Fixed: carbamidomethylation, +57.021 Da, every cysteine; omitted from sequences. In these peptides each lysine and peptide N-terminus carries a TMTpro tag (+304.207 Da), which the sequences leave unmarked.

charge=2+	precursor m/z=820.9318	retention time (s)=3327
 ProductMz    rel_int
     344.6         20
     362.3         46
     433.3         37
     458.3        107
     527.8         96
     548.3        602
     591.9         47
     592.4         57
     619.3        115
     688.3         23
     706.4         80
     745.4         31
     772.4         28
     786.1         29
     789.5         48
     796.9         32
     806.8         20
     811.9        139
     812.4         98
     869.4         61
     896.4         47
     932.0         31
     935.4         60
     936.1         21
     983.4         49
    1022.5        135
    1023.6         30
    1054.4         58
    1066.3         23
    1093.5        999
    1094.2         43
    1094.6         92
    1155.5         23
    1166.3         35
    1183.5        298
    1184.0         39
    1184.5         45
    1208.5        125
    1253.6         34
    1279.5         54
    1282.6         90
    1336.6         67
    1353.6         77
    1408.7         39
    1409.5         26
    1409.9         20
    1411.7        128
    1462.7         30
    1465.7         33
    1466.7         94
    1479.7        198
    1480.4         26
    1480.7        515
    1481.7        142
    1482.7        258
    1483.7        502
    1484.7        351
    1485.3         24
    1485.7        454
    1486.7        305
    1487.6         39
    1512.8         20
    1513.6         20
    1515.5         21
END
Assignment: GADASYNAEVALR (99%)
Modifications: only the fixed ones; Intensity explained: 46%; Backbone bonds with an ion: 12 of 12; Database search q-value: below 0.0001; Precursor neutral mass: 1639.849 Da; Residues the ladder does not order: none
Peak labels: 362.3 b1, 433.3 b2, 458.3 y4, 548.3 b3, 619.3 b4, 688.3 b5-H2O, 706.4 b5, 772.4 y7, 811.9 precursor-H2O²⁺, 869.4 b6, 935.4 y8, 983.4 b7, 1022.5 y9, 1023.6 y9 M+1, 1054.4 b8, 1093.5 y10, 1155.5 a9, 1183.5 b9, 1208.5 y11, 1279.5 y12, 1282.6 b10, 1336.6 b11-NH3, 1353.6 b11, 1466.7 b12

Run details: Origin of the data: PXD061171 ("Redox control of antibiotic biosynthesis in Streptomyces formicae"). Source organism: Streptomyces formicae. Recorded for this sample: material: whole-cell biomass; medium: SFM agar; time: 5 days growth. The digestion used trypsin. Mass spectrometer: Orbitrap Eclipse. Fragmentation method: CID. Expect fragment mass errors of up to 0.5 m/z.